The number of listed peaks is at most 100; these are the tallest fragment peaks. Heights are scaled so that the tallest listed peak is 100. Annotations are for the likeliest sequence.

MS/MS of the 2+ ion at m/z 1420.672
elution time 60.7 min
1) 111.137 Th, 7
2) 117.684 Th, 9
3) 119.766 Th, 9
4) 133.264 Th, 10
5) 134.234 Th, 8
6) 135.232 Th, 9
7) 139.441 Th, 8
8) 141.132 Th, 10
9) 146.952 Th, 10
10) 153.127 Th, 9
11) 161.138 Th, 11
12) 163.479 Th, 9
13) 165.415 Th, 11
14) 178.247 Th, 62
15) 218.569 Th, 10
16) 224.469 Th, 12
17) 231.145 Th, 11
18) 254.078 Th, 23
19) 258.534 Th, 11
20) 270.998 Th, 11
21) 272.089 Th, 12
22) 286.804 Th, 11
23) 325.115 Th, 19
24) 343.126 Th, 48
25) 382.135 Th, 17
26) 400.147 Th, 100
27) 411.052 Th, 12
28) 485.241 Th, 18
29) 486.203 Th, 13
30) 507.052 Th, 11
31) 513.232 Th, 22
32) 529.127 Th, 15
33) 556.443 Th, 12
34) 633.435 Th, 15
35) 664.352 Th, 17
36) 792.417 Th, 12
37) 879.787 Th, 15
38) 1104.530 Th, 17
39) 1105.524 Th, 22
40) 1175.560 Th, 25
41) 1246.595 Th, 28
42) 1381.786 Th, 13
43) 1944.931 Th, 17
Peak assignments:
400.15  b4
343.13  b3
1246.60  y11
1175.56  y10
254.08  b2-H2O
513.23  b5
1105.52  y9 M+1
325.12  b3-H2O
382.14  b4-H2O
664.35  y6
1104.53  y9
486.20  int PGAME
272.09  b2
Candidate peptides: {"[Acetyl]-NDAGIATPDPGAMELVAAYNYSTLTDK": "40%"}
Observed mass: 2839.329 Da

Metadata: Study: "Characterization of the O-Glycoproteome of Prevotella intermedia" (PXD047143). The analysed material came from Prevotella intermedia ATCC 25611 = DSM 20706. The digestion used trypsin. Instrument: Orbitrap Fusion Lumos.